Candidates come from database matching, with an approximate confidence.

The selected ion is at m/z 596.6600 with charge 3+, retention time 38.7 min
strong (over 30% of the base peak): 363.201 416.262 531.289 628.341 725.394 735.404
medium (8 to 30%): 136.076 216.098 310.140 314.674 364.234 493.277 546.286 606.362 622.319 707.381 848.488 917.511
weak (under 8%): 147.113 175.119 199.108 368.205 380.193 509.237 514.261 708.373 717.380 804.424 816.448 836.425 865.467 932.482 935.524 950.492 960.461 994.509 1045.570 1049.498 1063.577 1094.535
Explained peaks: 175.12 y1 +R, 416.26 y4 +GIA, 531.29 y5 +N[+0.9840], 628.34 y6 +P, 314.67 y6++, 725.39 y7 +P, 363.20 y7++, 364.23 b3 +ILH, 493.28 b4 +E, 606.36 b5 +L, 735.40 b6 +E, 368.21 b6++, 848.49 b7 +I, 935.52 b8 +S, 1063.58 b9 +Q, 514.26 y5-NH3, 708.37 y7-NH3, 836.43 y8-NH3, 917.51 b8-H2O, 1045.57 b9-H2O, 216.10 int. SQ, 310.14 int. PPN[+0.9840], 380.19 int. LHE, 509.24 int. HELE
Match: ILHELEISQPPN[+0.9840]GIAR [high, 98%]
Modifications: deamidation on N12 | Formula: C79H130N22O25 | Theoretical neutral mass: 1786.9577 Da | Precursor error: +0.2 ppm | Bond coverage: 11 of 15 | Source protein: Carbamoyl phosphate synthase large chain (carB, Q55756) | Location: 688-703

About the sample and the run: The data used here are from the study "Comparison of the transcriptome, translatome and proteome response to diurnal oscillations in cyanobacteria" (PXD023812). The sample derives from Synechocystis sp. PCC 6803 substr. GT-I. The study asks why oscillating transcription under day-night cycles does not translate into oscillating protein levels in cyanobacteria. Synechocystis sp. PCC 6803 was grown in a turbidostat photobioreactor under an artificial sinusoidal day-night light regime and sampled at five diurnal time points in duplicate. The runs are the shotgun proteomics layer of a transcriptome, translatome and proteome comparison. Experimental condition: strain: PCC 6803 substrain GT-I; material: cells; medium: BG-11; setting: turbidostat photobioreactor, artificial day-night light regime, 7% CO2. For digestion, trypsin was used. Spectra were acquired by HCD fragmentation; the instrument was Q Exactive HF.